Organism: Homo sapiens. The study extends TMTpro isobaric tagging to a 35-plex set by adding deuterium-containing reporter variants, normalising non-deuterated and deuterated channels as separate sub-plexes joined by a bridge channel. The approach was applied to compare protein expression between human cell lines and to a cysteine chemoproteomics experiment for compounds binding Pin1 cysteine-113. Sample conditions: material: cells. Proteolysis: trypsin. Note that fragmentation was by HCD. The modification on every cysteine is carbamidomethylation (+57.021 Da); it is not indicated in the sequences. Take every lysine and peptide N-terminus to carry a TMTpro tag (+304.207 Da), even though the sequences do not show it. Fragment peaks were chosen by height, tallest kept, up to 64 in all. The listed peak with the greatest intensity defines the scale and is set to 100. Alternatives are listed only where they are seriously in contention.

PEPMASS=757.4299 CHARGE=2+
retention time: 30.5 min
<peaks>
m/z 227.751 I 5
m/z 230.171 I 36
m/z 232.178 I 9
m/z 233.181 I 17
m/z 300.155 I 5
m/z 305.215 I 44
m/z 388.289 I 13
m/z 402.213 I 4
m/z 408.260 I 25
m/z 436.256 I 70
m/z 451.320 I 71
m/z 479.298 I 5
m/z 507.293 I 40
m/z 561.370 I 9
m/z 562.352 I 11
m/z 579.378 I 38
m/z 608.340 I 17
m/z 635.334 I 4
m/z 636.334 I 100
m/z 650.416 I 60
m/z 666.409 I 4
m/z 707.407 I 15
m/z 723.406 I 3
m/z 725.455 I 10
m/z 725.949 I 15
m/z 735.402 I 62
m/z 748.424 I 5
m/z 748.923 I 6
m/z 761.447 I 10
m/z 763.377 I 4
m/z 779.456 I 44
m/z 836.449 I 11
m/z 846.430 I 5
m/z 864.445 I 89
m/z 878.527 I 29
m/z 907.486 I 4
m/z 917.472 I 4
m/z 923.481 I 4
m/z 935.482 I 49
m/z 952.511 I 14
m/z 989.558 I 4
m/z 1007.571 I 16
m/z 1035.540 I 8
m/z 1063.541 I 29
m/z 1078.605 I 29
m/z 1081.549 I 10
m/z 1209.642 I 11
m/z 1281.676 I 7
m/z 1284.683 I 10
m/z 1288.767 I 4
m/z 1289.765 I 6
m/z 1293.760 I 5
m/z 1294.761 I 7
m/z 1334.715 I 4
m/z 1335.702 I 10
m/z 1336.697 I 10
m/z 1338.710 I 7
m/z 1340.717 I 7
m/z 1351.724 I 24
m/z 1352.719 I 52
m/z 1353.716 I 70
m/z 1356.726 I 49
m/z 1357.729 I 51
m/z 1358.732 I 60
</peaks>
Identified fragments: {"b3": 636.334, "b5": 864.445, "y1": 451.320, "b1": 436.256, "b4": 735.402, "y3": 650.416, "b6": 935.482, "y4": 779.456, "cleaved tag": 305.215, "b2": 507.293, "y2": 579.378, "b7": 1063.541, "y7": 1078.605, "y5": 878.527, "a1": 408.260, "a3": 608.340, "y6": 1007.571, "a4": 707.407, "y2-NH3": 562.352, "a5": 836.449, "y4-H2O": 761.447, "y2-H2O": 561.370, "a7": 1035.540, "p-NH3^2": 748.923, "p-H2O^2": 748.424, "a2": 479.298, "b5-H2O": 846.430, "internal AEV": 300.155, "a6": 907.486, "b6-H2O": 917.472, "y6-H2O": 989.558}
Sequence: MAEVEAQK
Match probability: 99%
Mods: only the fixed ones | Elemental formula: C53[13C]14H114N12[15N]4O20S | Calculated mass: 1512.8467 Da | Intensity explained: 63% | Backbone bonds with an ion: 7 of 7 | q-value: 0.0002 | Neutral mass: 1512.845 Da